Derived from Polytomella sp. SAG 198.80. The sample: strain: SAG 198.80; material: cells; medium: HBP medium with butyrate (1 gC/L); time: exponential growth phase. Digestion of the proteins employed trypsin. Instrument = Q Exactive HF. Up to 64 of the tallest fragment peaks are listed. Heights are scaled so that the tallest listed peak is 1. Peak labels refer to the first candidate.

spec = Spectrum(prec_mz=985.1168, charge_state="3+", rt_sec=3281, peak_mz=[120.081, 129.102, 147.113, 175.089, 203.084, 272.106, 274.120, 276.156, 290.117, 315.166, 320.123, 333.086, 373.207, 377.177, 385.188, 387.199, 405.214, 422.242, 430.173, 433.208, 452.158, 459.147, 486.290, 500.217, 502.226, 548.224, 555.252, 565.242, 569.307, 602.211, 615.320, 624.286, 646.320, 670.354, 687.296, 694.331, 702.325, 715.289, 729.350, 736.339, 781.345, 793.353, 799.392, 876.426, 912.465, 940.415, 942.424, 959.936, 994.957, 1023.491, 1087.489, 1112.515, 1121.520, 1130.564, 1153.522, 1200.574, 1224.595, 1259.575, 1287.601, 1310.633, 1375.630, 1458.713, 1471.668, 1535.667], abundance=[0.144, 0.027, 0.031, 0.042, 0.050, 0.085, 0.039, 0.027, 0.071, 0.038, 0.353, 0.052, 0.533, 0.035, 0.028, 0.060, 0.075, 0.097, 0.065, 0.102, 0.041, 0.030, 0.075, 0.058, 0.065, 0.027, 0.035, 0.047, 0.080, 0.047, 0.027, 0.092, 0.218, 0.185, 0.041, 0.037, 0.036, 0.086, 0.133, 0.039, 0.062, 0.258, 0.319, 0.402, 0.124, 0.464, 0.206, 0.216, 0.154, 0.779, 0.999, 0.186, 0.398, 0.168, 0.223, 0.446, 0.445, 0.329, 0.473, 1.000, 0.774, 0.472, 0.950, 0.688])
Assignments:
147.11 y1
422.24 y4
569.31 y5
670.35 y6
799.39 y7
912.47 y8
1130.56 y9
1259.58 y10
1458.71 y12
994.96 y17++
1153.52 y20++
203.08 b2
290.12 b3
129.10 y1-H2O
405.21 y4-NH3
272.11 b3-H2O
385.19 b4-H2O
500.22 b5-NH3
687.30 b7-H2O
175.09 a2
120.08 imm F
Peptide: AMSLNMGM[Oxidation]LASNEEAKEW[Dioxidation]IETFGFAK (high)
Mods: oxidation on M8 and dioxidation on W18; Elemental formula: C128H197N31O43S3; Calculated monoisotopic mass: 2952.3344 Da; Intensity explained: 20%; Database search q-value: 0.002; Source protein: Uncharacterized protein (PPAR00522_LOCUS8147, A0A6U0UXS4); Observed mass: 2952.329 Da; Residues the ladder does not order: A1-M2, L4-M6, G7-L9, A10-E14, A15-K16, G23-A25